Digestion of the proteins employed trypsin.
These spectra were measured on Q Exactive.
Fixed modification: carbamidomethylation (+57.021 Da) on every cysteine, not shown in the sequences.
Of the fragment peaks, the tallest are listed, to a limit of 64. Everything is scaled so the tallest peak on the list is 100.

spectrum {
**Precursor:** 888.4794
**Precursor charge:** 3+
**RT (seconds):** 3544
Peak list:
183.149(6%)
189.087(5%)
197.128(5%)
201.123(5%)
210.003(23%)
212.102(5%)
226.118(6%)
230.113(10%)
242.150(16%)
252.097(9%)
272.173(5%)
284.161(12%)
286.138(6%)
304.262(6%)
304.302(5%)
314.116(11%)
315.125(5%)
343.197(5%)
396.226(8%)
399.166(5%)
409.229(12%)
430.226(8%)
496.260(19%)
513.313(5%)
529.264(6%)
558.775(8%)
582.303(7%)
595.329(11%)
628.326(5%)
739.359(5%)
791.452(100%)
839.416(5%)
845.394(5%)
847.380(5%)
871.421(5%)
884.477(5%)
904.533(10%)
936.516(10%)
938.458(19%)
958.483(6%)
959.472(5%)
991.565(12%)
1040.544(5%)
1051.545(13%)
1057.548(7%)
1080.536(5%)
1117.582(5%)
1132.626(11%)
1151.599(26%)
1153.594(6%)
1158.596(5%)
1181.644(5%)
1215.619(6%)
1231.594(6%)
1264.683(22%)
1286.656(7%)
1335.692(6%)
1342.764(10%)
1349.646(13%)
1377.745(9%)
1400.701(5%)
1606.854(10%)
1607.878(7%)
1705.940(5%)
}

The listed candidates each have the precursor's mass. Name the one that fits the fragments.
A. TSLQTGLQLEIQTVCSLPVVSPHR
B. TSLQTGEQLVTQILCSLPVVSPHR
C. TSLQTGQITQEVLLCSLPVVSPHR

Option B, TSLQTGEQLVTQILCSLPVVSPHR. The counts of b and y ions that match are 12 for A, 21 for B and 15 for C.

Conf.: 99%
Peaks accounted for: 189.087 is b2, 197.128 is internal PV, 201.123 is internal SL, 212.102 is internal QT-H2O, 230.113 is internal QT, 242.150 is internal LQ, 284.161 is b3-H2O, 343.197 is internal LQT, 396.226 is y7²⁺, 409.229 is y3, 430.226 is b4, 496.260 is y4, 595.329 is y5, 791.452 is y7, 845.394 is b8, 904.533 is y8, 958.483 is b9, 991.565 is y9, 1057.548 is b10, 1117.582 is y20²⁺, 1151.599 is y10, 1158.596 is b11, 1181.644 is y21²⁺, 1264.683 is y11, 1286.656 is b12, 1377.745 is y12, 1606.854 is y14, 1705.940 is y15